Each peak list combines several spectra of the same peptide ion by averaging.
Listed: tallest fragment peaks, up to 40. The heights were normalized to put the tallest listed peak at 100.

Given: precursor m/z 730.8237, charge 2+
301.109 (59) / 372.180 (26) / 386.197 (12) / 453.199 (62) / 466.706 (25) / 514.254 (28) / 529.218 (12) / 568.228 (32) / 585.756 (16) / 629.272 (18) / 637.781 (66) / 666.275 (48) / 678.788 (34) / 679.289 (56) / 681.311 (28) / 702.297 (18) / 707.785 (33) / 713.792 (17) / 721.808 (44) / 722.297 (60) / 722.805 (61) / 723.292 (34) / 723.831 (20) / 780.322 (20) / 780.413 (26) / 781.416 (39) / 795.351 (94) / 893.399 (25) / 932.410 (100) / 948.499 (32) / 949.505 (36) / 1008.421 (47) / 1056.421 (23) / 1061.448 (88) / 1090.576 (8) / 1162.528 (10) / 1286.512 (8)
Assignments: 932.41 y7, 795.35 y6, 1061.45 y8, 637.78 y10++, 453.20 y3, 722.81 precursor-NH3++ isotope, 722.30 precursor-NH3++, 301.11 b3, 666.28 b6, 1008.42 b9, 721.81 precursor-H2O++, 568.23 y4, 681.31 y5, 466.71 y7++, 893.40 b8, 780.32 b7, 702.30 y11++, 629.27 y10-NH3++, 529.22 b5, 1286.51 b11
Proposed peptide: GENVEHNIDYDR
How sure: 0.99
PTMs: none
Formula: C60H89N19O24
Share of listed intensity explained: 67%
Order not fixed by the main ion series: Y10-D11

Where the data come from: Sample organism: Zea mays. The experiment used CID for fragmentation.